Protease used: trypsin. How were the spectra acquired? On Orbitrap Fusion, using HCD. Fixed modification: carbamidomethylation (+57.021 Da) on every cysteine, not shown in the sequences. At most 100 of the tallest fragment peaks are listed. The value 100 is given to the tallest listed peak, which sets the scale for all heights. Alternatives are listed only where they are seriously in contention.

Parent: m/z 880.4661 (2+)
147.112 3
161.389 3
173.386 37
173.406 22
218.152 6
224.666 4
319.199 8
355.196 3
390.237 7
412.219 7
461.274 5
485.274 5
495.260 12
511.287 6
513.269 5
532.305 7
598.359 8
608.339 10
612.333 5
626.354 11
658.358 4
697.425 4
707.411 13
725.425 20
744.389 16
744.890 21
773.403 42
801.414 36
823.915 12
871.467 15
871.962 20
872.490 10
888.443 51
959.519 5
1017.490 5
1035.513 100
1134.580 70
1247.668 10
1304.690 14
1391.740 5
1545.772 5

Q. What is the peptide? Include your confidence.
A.
- LTGPSGLVFSGPDAAATAK | 99%

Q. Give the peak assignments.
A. y1 +K = 147.11, y2 +A = 218.15, y3 +T = 319.20, y4 +A = 390.24, y5 +A = 461.27, y6 +A = 532.31, y8 +PD = 744.39, y9 +G = 801.41, y10 +S = 888.44, y11 +F = 1035.51, y12 +V = 1134.58, y13 +L = 1247.67, y14 +G = 1304.69, y15 +S = 1391.74, y16++ +P = 744.89, y17++ +G = 773.40, y18++ +T = 823.92, b6 = 513.27, b7 +L = 626.35, b8 +V = 725.43, b9 +F = 872.49, b10 +S = 959.52, y11-H2O = 1017.49, b6-H2O = 495.26, b7-H2O = 608.34, b8-H2O = 707.41, a6 = 485.27, a7 = 598.36, a8 = 697.43, prec-H2O++ = 871.47, prec-NH3++ = 871.96, int PSGL = 355.20